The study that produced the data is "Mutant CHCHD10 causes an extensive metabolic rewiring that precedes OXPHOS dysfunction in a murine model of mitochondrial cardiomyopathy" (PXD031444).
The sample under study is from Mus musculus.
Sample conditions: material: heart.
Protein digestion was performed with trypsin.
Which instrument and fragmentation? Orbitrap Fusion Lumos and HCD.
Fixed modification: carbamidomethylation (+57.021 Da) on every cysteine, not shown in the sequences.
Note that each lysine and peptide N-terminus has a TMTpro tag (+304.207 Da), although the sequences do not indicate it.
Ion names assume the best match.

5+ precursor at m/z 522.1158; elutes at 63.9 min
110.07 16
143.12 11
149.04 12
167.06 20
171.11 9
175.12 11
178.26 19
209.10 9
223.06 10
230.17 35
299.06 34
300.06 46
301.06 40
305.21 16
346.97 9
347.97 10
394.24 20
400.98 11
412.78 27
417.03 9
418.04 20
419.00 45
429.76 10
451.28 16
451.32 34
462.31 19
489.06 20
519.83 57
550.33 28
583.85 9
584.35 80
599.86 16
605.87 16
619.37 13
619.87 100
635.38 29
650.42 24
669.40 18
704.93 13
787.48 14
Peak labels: 110.07: H immonium; 143.12: internal AV-CO; 171.11: internal AV; 209.10: internal AH; 305.21: tag ion; 394.24: y4^2+; 412.78: b2^2+; 429.76: y5^2+; 451.32: y1; 462.31: b3^2+; 519.83: b4^2+; 550.33: y7^2+; 584.35: b5^2+; 599.86: y8^2+; 619.87: b6^2+; 635.38: y9^2+; 650.42: y3; 669.40: b7^2+; 787.48: y4
Peptide call: SKVDEAVAVLQAHQAK
Conf.: 99%
Modifications: only the fixed ones
Elemental formula: C97[13C]21H199N25[15N]6O33
Theoretical neutral mass: 2605.5373 Da
Matched intensity: 56%
Backbone bonds with an ion: 12 of 15
Species: Mus musculus
Order not fixed by the main ion series: S1-K2, L10-Q11, Q14-A15